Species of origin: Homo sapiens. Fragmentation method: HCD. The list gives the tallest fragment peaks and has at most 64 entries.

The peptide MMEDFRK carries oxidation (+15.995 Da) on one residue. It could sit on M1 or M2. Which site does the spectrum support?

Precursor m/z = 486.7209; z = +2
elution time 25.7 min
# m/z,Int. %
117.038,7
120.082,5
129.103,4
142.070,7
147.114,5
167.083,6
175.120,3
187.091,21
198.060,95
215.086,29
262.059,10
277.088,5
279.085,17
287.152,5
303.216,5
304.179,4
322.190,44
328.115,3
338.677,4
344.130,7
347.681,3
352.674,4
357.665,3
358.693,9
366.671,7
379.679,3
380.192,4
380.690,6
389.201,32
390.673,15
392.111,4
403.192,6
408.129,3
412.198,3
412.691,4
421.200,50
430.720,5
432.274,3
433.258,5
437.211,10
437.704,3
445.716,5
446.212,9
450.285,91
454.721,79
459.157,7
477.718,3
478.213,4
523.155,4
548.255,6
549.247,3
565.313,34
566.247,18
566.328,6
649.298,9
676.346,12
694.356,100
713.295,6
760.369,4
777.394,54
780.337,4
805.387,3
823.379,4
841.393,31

The modification is assigned to M2: MM(+15.99)EDFRK. Checked against y6++ at 421.200 and y6 at 841.393: M2 fits, no fit for M1.

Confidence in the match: high, 99%
Labelled peaks: 120.082 is imm F; 129.103 is y1-H2O; 147.114 is y1; 215.086 is b2-CH4SO; 277.088 is int. M(+15.99)E; 279.085 is b2; 303.216 is y2; 304.179 is int. FR; 338.677 is y5-H2O++; 344.130 is b3-CH4SO; 347.681 is y5++; 389.201 is y6-CH4SO++; 408.129 is b3; 412.198 is y6-H2O++; 412.691 is y6-NH3++; 421.200 is y6++; 432.274 is y3-H2O; 433.258 is y3-NH3; 450.285 is y3; 454.721 is parent-CH4SO++; 459.157 is b4-CH4SO; 477.718 is parent-H2O++; 523.155 is b4; 565.313 is y4; 676.346 is y5-H2O; 694.356 is y5; 777.394 is y6-CH4SO; 823.379 is y6-H2O; 841.393 is y6